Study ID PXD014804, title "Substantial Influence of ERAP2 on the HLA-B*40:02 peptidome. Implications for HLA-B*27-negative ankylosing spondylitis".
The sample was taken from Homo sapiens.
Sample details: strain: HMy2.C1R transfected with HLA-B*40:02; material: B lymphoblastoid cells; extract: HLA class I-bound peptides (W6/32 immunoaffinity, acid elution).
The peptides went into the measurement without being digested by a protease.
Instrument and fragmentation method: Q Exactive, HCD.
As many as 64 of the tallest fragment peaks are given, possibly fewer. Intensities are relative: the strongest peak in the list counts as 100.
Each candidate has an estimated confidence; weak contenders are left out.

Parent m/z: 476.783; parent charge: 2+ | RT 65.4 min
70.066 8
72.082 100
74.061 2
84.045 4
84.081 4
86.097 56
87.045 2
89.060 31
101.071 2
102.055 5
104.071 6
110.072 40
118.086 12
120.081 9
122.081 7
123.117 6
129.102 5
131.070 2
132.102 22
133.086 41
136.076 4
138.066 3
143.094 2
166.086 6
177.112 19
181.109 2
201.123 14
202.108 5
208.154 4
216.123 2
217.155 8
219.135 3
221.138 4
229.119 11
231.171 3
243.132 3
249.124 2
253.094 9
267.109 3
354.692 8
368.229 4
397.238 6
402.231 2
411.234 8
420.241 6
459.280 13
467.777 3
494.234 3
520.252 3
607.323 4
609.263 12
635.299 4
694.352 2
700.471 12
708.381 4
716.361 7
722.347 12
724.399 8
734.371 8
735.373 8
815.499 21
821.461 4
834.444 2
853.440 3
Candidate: HDVRLSLL, probability 90%
Modified residues: none | Elemental formula: C42H73N13O12 | Theoretical neutral mass: 951.5502 Da | Share of listed intensity explained: 47% | Cleavages seen: 4 of 7 | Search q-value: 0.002 | Species: Homo sapiens | Stretches of unproven order: V3-S6
Peaks accounted for: 132.102 = y1 +L, 700.471 = y6, 815.499 = y7 +D, 253.094 = b2 +HD, 708.381 = b6, 354.692 = b6^2, 821.461 = b7 +L, 411.234 = b7^2, 402.231 = b7-18^2, 467.777 = precursor-18^2, 201.123 = int LS, 72.082 = immonium V, 86.097 = immonium L/I, 110.072 = immonium H